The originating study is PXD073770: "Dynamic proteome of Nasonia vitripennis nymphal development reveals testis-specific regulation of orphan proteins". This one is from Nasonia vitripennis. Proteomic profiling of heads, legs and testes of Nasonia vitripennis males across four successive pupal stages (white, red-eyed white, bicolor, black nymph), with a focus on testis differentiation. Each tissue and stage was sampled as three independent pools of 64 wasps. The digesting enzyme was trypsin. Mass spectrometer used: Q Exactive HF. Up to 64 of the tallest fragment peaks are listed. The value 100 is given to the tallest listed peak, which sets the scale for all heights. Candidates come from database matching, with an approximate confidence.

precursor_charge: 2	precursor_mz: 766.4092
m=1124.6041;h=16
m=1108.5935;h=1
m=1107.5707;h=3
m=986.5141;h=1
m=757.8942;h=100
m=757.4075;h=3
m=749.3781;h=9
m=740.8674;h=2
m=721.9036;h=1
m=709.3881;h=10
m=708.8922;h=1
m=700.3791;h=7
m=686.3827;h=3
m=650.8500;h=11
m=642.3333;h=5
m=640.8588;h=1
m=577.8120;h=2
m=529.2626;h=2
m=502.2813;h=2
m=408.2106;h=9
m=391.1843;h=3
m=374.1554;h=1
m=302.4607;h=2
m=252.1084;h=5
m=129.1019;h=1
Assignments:
ion	m/z
b_2	252.1084
b_3-NH3	391.1843
b_3	408.2106
b_9++	502.2813
y_5	529.2626
b_11-NH3++	577.8120
y_12++	640.8588
b_12-NH3++	642.3333
b_12++	650.8500
b_13++	700.3791
y_13++	709.3881
parent-H2O++	757.4075
parent-NH3++	757.8942
y_11-NH3	1107.5707
y_11	1124.6041
Candidate: NHRPVVGSRPAEVN [90%]
Modified residues: none
Chemical formula: C64H106N24O20
From protein: Small ribosomal subunit protein uS5 (100115790, A0A7M7G622)
Location: 265-278
Organism: Nasonia vitripennis
Observed mass: 1530.804 Da